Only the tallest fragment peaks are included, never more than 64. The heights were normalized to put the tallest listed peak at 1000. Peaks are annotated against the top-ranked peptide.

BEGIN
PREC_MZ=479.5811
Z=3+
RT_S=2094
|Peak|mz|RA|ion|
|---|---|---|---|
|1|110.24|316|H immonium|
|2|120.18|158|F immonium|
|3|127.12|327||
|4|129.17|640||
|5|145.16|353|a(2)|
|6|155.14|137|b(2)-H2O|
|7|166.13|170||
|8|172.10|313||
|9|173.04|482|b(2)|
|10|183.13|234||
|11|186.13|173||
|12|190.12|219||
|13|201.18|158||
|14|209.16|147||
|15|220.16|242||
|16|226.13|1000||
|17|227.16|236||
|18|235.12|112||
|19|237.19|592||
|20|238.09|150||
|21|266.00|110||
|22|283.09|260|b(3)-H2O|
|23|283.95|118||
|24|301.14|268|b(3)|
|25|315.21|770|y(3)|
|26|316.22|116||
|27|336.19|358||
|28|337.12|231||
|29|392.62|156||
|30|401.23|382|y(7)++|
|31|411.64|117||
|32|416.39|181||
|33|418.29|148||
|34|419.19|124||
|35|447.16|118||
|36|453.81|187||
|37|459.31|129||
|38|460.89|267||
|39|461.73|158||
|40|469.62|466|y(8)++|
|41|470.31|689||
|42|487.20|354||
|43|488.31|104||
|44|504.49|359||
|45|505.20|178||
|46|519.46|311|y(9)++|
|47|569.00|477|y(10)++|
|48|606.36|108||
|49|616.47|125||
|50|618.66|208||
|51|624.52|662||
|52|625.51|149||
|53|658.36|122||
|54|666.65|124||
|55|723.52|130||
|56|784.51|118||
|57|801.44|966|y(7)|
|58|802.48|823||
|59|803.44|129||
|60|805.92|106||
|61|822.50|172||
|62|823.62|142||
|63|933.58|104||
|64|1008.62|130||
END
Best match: DGQVVHPNFQPKA
Est. probability: 99%
Calculated monoisotopic mass: 1435.7208 Da | Cleavages seen: 6 of 12 | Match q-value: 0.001 | Order not fixed by the main ion series: D1-G2, P7-Q10, P11-A13

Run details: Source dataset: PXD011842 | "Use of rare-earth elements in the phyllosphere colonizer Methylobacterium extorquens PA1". The biological source of the sample is Methylorubrum extorquens PA1. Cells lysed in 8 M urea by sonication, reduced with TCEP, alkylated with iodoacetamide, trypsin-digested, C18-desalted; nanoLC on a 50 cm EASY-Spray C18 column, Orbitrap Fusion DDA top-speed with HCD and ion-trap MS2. Sample details: strain: PA1; material: bacterial cells; setting: in planta (Arabidopsis thaliana phyllosphere). The protease here was trypsin. Tandem mass spectra were obtained on Orbitrap Fusion by means of HCD fragmentation. Low-resolution MS/MS; allow 0.5 m/z on fragment masses.